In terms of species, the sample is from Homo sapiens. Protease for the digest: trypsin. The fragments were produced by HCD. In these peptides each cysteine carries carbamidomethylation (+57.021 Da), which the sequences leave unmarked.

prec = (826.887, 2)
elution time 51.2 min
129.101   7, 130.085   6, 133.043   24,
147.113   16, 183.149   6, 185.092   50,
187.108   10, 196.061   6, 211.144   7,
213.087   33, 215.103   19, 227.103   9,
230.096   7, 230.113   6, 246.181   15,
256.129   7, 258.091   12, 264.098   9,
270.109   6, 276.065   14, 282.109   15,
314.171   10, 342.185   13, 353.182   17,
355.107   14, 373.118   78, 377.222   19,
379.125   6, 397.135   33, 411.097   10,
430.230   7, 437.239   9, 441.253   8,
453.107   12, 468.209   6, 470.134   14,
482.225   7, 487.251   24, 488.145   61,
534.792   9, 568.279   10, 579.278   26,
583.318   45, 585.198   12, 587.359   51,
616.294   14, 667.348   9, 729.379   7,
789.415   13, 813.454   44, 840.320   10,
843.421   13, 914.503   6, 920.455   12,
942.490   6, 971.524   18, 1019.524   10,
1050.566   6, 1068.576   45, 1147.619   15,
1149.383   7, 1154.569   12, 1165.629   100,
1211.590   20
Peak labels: {"y1-H2O": 129.101, "y1-NH3": 130.085, "immonium C(cam)": 133.043, "y1": 147.113, "PI-CO internal": 183.149, "a2": 185.092, "PI internal": 211.144, "b2": 213.087, "PE internal": 227.103, "PC-CO internal": 230.096, "y2": 246.181, "PGT internal": 256.129, "PC internal": 258.091, "CD internal": 276.065, "PIM internal": 342.185, "PPGT internal": 353.182, "b3-H2O": 355.107, "b3": 373.118, "y3": 377.222, "PEPI internal": 437.239, "PIMV internal": 441.253, "b4-H2O": 470.134, "PGTPE internal": 482.225, "b4": 488.145, "y10++": 534.792, "PEPIM internal": 568.279, "PPGTPE internal": 579.278, "y11++": 583.318, "b5": 585.198, "y5": 587.359, "PEPIMV internal": 667.348, "y7": 813.454, "b8": 840.320, "y8": 914.503, "y9": 971.524, "y10-H2O": 1050.566, "y10": 1068.576, "y11-H2O": 1147.619, "y11": 1165.629}
Top hit: DPCDPPGTPEPIMVK
Probability: 0.99
Mods: only the fixed ones
Explained intensity: 75%
Bond coverage: 11 of 14
From protein: Titin (TTN, Q8WZ42)
Protein positions: 24446-24460
Organism: Homo sapiens
Residues whose order the peaks leave open: D1-P2, P9-E10, P11-I12